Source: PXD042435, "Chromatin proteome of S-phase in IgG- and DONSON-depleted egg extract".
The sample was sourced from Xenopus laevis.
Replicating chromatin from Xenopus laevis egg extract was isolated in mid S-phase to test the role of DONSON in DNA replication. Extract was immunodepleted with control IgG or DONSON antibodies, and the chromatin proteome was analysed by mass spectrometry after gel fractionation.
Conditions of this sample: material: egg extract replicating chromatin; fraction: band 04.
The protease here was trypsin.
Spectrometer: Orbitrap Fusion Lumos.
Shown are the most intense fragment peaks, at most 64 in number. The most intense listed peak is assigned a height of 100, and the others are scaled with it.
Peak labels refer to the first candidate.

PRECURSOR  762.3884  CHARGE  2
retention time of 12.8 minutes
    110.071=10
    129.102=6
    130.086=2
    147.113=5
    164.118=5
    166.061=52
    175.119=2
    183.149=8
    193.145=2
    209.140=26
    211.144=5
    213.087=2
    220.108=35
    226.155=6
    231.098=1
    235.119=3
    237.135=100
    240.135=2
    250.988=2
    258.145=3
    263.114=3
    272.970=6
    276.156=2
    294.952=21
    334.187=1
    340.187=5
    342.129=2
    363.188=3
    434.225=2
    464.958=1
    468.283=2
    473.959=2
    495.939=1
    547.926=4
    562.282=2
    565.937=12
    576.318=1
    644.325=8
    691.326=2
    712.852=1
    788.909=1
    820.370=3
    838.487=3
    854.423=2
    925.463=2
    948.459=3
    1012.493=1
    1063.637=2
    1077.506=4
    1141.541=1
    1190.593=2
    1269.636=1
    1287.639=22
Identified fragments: y1 at 147.11 | y2 at 276.16 | y3 at 363.19 | y4 at 434.23 | y5 at 562.28 | y6 at 691.33 | y7 at 820.37 | y8 at 948.46 | y9 at 1077.51 | y10 at 1190.59 | y11 at 1287.64 | y11(2+) at 644.33 | y12(2+) at 712.85 | b2 at 237.14 | b3 at 334.19 | b5 at 576.32 | y1-18 at 129.10 | y1-17 at 130.09 | y2-18 at 258.15 | y11-18 at 1269.64 | a2 at 209.14 | int. PL-28 at 183.15 | int. PL at 211.14 | int. HP at 235.12 | int. PLE at 340.19 | int. PLEK at 468.28 | immonium H at 110.07
Proposed peptide: VHPLEKEEQASEK (prob. 0.99)
Modifications: none
Chemical formula: C65H106N18O24
Cleavages seen: 12 of 12
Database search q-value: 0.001
Neutral mass: 1522.762 Da